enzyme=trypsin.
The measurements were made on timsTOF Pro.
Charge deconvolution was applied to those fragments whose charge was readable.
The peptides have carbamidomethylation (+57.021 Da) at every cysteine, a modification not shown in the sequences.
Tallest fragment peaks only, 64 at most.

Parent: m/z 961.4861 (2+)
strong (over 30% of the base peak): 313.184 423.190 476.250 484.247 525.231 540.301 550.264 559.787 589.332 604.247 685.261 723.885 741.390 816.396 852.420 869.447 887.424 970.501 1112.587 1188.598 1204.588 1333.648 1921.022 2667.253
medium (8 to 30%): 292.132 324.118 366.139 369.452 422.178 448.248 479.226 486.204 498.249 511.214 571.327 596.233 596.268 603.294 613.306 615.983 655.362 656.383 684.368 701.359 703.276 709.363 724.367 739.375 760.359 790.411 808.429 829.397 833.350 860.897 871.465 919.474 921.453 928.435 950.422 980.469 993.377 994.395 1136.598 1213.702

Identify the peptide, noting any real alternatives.
#1 LAQYIESFTQGSIEAHK 99%

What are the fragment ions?
484.247 y4; 684.368 y6; 741.390 y7; 869.447 y8; 970.501 y9; 1204.588 y11; 1333.648 y12; 313.184 b3; 476.250 b4; 589.332 b5; 724.367 y7-NH3; 852.420 y8-NH3; 860.897 y15-NH3 2+; 571.327 b5-H2O; 701.359 b6-NH3

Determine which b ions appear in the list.
b3, b4 and b5.